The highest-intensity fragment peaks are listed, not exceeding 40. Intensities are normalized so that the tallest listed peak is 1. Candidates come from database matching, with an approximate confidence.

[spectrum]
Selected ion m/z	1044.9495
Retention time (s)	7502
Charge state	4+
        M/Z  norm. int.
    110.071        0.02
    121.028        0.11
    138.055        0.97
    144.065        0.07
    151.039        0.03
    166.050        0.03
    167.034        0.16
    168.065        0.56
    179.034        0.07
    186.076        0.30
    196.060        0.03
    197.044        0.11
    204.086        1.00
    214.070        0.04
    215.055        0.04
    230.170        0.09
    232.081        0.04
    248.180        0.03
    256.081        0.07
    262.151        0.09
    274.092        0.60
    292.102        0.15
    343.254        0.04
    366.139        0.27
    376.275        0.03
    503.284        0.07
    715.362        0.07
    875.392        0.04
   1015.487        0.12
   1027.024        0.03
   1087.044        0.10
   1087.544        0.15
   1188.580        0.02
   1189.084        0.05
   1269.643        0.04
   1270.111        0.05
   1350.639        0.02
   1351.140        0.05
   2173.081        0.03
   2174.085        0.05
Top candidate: (tmt)-LC(cam)PDC(cam)PLLAPLN(HexNAc4Hex5NeuAc2)DSR via the M+2 peak
Assignment confidence: 90%
Modifications: a TMT 6/10/11-plex tag on the N-terminus, carbamidomethylation on C2, carbamidomethylation on C5 and an N-glycan of composition HexNAc4Hex5NeuAc2 on N12
Molecular formula: C165[13C]4H277N28[15N]O87S2
Monoisotopic mass: 4173.7689 Da
Backbone bonds with an ion: 6 of 14
Protein match: Alpha-2-HS-glycoprotein (AHSG, P12763)
Position in protein: 145-159
Observed mass: 4175.769 Da (M+2 peak)
Residues whose order the peaks leave open: P3-D4, P6-A9, P10-D13, S14-R15
Annotation:
mz,ion
138.06,HexNAc fragment
144.07,HexNAc fragment
168.07,HexNAc-2H2O
186.08,HexNAc-H2O
204.09,HexNAc
230.17,cleaved tag
262.15,y2
274.09,NeuAc-H2O
292.10,NeuAc
343.25,b1
366.14,HexHexNAc
503.28,b2
715.36,b4
875.39,b5
1087.04,Y1^2
1087.54,Y1^2+i
1188.58,Y2^2
1189.08,Y2^2+i
1269.64,b9
1350.64,Y4^2
1351.14,Y4^2+i
2173.08,Y1
2174.09,Y1+i

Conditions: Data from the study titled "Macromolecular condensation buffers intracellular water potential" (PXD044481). The sample analysed here came from Mus musculus. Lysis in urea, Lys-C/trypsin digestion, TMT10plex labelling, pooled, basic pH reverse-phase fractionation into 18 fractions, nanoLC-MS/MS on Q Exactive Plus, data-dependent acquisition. Sample details: material: primary lung fibroblasts; tmt channels: control, hypoosmotic, hyperosmotic, low temperature, high temperature (duplicates) mixed in one run. Enzyme: trypsin. The experiment used HCD for fragmentation.